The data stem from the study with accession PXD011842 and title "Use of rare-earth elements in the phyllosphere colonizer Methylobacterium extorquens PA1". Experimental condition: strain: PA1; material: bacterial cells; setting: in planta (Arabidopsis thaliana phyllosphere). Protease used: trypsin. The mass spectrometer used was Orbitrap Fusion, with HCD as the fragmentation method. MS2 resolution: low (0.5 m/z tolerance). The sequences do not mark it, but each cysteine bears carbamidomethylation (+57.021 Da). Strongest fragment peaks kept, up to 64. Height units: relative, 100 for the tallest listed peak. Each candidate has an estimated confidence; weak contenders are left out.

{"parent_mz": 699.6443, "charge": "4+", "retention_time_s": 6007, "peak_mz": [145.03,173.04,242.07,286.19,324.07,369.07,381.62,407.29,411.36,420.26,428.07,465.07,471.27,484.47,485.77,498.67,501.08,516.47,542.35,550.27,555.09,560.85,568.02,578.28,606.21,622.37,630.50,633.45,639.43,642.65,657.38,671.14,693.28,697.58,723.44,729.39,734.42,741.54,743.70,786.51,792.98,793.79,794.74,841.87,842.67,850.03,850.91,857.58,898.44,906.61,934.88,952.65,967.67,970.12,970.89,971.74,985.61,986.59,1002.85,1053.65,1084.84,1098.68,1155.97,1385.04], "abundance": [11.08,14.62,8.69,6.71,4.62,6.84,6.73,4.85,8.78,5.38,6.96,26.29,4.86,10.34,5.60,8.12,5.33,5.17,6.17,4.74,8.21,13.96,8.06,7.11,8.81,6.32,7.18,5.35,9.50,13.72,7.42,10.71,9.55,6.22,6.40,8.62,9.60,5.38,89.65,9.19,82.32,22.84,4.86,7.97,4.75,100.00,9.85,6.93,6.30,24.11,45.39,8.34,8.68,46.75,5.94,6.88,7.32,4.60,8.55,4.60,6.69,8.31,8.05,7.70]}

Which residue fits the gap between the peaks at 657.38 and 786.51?
The spacing comes out at 129.13. That corresponds to glutamate (E), residue mass 129.04.

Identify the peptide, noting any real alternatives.
TALQDAASVAGLLVTTEALIAERPKEK
Reliability: very strong

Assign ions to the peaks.
a2 = 145.03; b2 = 173.04; b3 = 286.19; y8^2 = 485.77; y9^2 = 542.35; b13^2 = 606.21; y5-18 = 639.43; y11^2 = 642.65; y5 = 657.38; b7 = 671.14; y12^2 = 693.28; y13-18^2 = 734.42; y13^2 = 743.70; y6 = 786.51; y14^2 = 792.98; y17^2 = 934.88; y18^2 or b20^2 = 970.12; y21^2 or b12 = 1098.68